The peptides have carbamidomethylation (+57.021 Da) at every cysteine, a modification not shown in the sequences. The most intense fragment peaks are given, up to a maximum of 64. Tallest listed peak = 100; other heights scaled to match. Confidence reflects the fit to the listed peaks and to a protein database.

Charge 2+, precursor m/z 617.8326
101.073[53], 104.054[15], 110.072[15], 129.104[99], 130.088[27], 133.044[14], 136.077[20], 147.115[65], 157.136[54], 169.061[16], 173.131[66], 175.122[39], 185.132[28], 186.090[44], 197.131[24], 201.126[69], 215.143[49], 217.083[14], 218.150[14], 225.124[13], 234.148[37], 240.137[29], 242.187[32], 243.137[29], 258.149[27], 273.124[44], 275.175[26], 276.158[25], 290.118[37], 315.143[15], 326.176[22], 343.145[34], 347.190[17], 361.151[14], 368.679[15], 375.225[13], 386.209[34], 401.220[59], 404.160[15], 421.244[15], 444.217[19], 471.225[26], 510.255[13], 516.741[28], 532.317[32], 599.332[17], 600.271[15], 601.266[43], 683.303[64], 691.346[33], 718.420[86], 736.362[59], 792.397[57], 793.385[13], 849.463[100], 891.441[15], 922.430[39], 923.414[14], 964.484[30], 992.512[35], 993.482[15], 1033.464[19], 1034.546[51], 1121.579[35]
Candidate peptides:
* LSGQMVSGQISK, fairly confident
Modified residues: none; Molecular formula: C51H91N15O18S; Precursor error: +9.7 ppm; Cleavages seen: 8 of 11; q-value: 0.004
Annotated peaks: 849.463 [y8]; 129.104 [y1-H2O]; 718.420 [y7]; 201.126 [b2]; 173.131 [a2]; 147.115 [y1]; 101.073 [Q immonium]; 1034.546 [y10]; 273.124 [SGQ internal]; 234.148 [y2]; 1121.579 [y11]; 386.209 [b4]; 532.317 [y5]; 240.137 [b3-H2O]; 258.149 [b3]; 130.088 [y1-NH3]; 104.054 [M immonium]

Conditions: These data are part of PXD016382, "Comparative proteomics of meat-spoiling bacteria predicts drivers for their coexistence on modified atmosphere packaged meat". Experimental condition: material: bacterial cells; medium: meat simulation medium; time: exponential growth phase. enzyme=trypsin. Tandem mass spectra were obtained on Q Exactive HF-X by means of HCD fragmentation.